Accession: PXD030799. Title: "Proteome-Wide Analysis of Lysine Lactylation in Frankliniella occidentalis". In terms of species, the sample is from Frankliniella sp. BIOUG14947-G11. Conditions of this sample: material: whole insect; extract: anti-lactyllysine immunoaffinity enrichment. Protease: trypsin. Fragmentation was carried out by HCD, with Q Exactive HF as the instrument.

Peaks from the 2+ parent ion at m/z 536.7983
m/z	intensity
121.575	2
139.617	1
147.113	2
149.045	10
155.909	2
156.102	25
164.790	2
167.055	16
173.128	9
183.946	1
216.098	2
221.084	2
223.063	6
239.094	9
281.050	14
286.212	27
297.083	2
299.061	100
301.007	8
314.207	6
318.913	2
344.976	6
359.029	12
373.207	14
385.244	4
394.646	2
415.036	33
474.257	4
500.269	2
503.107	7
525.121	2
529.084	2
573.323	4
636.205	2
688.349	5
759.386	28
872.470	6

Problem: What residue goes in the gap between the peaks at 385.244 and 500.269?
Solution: The gap is 115.025, which matches aspartate (D), residue mass 115.027.

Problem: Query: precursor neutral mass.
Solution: 1071.582 Da, i.e. (m/z − 1.00728) × 2.

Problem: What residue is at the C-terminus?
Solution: Lysine, K.

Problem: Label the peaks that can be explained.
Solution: 147.11 y1 | 373.21 y3 | 474.26 y4 | 573.32 y5 | 688.35 y6 | 759.39 y7 | 872.47 y8 | 314.21 b2 | 385.24 b3 | 500.27 b4 | 173.13 a1 | 286.21 a2

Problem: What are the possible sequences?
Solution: K[Lactyl]LADVTPEK (prob. 90%)

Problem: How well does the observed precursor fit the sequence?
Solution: Against the calculated m/z of 536.7979, the error is +0.8 ppm.

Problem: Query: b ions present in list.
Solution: b2, b3 and b4.